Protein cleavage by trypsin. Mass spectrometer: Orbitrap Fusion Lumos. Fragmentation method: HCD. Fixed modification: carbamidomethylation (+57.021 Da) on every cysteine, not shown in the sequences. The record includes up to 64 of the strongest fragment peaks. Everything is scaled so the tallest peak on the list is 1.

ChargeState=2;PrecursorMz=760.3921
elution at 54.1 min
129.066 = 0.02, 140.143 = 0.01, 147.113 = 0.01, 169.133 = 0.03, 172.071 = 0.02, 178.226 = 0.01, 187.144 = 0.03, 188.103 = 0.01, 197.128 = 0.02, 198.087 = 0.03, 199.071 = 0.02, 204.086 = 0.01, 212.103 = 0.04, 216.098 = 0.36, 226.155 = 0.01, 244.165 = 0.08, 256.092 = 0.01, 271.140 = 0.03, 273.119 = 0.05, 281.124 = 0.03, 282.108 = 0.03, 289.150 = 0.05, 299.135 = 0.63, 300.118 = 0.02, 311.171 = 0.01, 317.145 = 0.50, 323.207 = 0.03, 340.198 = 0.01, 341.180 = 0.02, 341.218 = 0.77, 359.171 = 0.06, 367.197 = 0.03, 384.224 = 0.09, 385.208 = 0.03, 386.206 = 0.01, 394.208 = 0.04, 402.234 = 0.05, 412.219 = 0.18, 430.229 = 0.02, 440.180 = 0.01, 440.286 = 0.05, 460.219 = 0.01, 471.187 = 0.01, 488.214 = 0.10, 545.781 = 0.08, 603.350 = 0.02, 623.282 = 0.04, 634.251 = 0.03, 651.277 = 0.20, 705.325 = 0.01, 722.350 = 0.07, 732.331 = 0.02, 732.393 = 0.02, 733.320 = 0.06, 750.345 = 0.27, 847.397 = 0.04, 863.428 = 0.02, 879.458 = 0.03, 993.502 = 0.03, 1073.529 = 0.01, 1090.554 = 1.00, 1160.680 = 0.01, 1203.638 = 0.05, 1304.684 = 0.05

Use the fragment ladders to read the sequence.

Since the precursor at m/z 760.3921 has charge 2+, its neutral mass is 1518.770 Da.

y ladder, starting at 19.018 for water plus a proton, read from the C-terminus:
y1 147.113: +128.095 = K
y2 244.165: +97.052 = P
y3 341.218: +97.053 = P
y4 440.286: +99.068 = V
y5 603.350: +163.064 = Y
y6 732.393: +129.043 = E
y7 879.458: +147.065 = F
y8 993.502: +114.044 = N
y9 1090.554: +97.052 = P
y10 1203.638: +113.084 = L/I
y11 1304.684: +101.046 = T
MH+ minus the last y ion: 215.09 = a mass that would fit N + T, or Q + S

b ladder, read from the N-terminal end, beginning with a proton (1.007):
b2 216.098: +215.091 = a mass that would fit N + T, or Q + S
b3 317.145: +101.047 = T
b4 430.229: +113.084 = L/I

The steps fix (215.091 Da)TLPNFEYVPPK, where a mass stands for residues that they leave open. L stands for leucine or isoleucine, which have the same mass.

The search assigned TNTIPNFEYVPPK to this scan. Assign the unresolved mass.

TN weighs 215.091, for the gap of 215.091.
Calculated mass 1518.772 Da; observed 1518.770 Da.

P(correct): 99%
Fragment assignments:
ion	m/z
y1 +K	147.113
y2 +P	244.165
y3 +P	341.218
y4 +V	440.286
y5 +Y	603.350
y6 +E	732.393
y7 +F	879.458
y8 +N	993.502
y9 +P	1090.554
y9++	545.781
y10 +I	1203.638
y11 +T	1304.684
b2 +TN	216.098
b3 +T	317.145
b4 +I	430.229
y2-H2O	226.155
y3-H2O	323.207
y9-NH3	1073.529
b2-H2O	198.087
b2-NH3	199.071
b3-H2O	299.135
b3-NH3	300.118
b4-H2O	412.219
a2	188.103
a3	289.150
a4	402.234
VP-CO internal	169.133
VP internal	197.128
PN internal	212.103
PNF internal	359.171
FEY internal	440.180
PNFE internal	488.214
PNFEY internal	651.277
PNFEYV internal	750.345